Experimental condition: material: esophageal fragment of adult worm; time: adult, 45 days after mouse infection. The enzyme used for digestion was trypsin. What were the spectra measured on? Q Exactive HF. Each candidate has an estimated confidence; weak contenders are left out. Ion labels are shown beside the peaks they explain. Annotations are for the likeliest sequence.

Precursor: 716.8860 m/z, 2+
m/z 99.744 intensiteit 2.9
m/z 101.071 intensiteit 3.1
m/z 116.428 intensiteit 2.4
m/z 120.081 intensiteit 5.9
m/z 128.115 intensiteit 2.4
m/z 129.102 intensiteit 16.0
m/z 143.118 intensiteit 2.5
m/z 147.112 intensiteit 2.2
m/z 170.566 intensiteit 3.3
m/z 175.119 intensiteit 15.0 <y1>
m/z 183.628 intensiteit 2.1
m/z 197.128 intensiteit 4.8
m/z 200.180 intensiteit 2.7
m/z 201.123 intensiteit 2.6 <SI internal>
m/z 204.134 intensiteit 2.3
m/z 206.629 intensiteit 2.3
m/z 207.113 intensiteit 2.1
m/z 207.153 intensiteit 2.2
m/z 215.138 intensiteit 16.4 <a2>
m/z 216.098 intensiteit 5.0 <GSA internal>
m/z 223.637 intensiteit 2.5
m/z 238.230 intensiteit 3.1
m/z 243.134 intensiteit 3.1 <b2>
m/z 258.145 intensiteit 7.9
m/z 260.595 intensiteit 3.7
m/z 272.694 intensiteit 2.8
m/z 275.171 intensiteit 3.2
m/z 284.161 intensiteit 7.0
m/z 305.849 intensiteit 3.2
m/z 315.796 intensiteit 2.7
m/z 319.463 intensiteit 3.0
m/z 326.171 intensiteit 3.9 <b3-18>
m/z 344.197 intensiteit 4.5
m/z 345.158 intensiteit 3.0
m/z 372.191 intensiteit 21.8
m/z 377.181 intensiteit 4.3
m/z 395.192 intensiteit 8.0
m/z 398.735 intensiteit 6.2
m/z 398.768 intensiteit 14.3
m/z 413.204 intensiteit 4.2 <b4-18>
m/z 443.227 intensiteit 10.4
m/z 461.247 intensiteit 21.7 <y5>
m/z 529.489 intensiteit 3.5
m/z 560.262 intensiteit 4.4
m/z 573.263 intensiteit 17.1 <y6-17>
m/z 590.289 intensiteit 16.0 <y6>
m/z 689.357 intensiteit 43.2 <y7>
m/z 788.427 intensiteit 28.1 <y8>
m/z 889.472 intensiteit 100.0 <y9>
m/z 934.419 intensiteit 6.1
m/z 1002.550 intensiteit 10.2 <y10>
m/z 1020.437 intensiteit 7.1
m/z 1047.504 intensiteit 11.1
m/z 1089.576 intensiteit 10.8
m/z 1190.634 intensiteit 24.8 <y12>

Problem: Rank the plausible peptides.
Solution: ELTSITVVEGSAAR
Certainty: secure, 99%

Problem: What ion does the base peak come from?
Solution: m/z 889.472 = y9; the last 9 residues (TVVEGSAAR), charge 1+.

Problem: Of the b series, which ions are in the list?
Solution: b2.